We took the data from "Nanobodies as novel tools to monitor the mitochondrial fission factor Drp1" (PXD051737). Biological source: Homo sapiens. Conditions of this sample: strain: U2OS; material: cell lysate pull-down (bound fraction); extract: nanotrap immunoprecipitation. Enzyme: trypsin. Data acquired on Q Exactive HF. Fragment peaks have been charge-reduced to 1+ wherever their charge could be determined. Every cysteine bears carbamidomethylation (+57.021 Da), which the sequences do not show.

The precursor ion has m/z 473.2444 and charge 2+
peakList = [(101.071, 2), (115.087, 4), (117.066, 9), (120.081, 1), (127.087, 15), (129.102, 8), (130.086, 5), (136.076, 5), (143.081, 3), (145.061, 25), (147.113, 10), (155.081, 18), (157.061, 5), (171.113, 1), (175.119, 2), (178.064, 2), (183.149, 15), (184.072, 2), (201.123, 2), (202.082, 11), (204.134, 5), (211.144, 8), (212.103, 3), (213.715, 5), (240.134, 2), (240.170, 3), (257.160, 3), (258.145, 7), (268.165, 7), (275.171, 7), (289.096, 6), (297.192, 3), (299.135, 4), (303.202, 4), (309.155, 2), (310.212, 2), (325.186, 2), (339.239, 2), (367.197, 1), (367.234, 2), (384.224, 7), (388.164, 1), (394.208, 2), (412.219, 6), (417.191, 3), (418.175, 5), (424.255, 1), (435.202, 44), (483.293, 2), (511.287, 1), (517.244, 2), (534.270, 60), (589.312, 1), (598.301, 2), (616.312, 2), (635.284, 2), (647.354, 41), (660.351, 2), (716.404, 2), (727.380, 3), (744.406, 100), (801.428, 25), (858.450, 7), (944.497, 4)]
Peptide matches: {"SGGPLVCQK": "99%"}
Modifications: only the fixed ones
Observed mass: 944.474 Da
Specificity: one end was not made by the enzyme
Residues whose order the peaks leave open: none
Identified fragments: [(101.071, "Q immonium"), (117.066, "a2"), (127.087, "internal-GP-CO"), (129.102, "y1-H2O"), (130.086, "y1-NH3"), (145.061, "b2"), (147.113, "y1"), (155.081, "internal-GP"), (183.149, "internal-PL-CO"), (184.072, "b3-H2O"), (202.082, "b3"), (211.144, "internal-PL"), (212.103, "internal-GGP"), (257.160, "y2-H2O"), (258.145, "y2-NH3"), (268.165, "internal-GPL"), (275.171, "y2"), (289.096, "internal-CQ"), (299.135, "b4"), (310.212, "internal-PLV"), (325.186, "internal-GGPL"), (367.234, "internal-GPLV"), (384.224, "a5"), (388.164, "internal-VCQ"), (394.208, "b5-H2O"), (412.219, "b5"), (417.191, "y3-H2O"), (418.175, "y3-NH3"), (435.202, "y3"), (483.293, "a6"), (511.287, "b6"), (517.244, "y4-NH3"), (534.270, "y4"), (598.301, "internal-PLVCQ"), (647.354, "y5"), (727.380, "y6-NH3"), (744.406, "y6"), (801.428, "y7"), (858.450, "y8")]